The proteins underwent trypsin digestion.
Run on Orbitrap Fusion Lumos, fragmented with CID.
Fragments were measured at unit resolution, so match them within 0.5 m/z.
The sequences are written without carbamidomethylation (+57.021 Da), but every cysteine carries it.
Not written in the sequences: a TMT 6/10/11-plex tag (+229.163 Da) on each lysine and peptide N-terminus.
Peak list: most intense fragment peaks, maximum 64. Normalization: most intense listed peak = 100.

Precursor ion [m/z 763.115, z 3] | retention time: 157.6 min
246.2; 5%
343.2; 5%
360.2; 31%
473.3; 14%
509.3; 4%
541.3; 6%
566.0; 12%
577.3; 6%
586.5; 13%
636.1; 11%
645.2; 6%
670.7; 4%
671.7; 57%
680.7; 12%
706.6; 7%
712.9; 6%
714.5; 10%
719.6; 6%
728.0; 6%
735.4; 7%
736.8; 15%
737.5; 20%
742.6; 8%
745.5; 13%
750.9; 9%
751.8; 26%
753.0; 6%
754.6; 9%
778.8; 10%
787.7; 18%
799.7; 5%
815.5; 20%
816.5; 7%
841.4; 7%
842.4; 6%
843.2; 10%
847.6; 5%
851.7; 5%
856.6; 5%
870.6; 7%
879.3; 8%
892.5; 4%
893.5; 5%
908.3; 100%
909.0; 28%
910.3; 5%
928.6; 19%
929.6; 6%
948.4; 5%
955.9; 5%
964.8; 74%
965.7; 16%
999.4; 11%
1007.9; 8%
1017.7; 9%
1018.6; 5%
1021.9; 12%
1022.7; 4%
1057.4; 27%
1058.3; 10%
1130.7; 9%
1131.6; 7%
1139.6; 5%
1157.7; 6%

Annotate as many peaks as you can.
246.2 y2, 360.2 y3, 473.3 y4, 586.5 y5, 714.5 y6, 815.5 y7, 928.6 y8, 1157.7 y11, 541.3 b3, 870.6 b8, 1017.7 b9, 1130.7 b10, 566.0 b10++, 680.7 b13++, 736.8 b14++, 787.7 b15++, 851.7 b16++, 908.3 b17++, 964.8 b18++, 1021.9 b19++, 1057.4 b20++, 343.2 y3-NH3, 1139.6 y11-H2O, 671.7 b13-H2O++, 728.0 b14-H2O++, 636.1 y12++ or b12-H2O++, 816.5 y7 M+1, 929.6 y8 M+1, 1018.6 b9 M+1, 1131.6 b10 M+1

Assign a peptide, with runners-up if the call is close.
* VLVGGGTGFIGTALTQLLNAR 0.99

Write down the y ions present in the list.
y2, y3, y4, y5, y6, y7, y8 and y11.

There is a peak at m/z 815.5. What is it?
m/z 815.5 is identified as y7, representing the last 7 residues (TQLLNAR), charge 1+.

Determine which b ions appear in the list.
b3, b8, b9, b10, b13, b14, b15, b16, b17, b18, b19 and b20.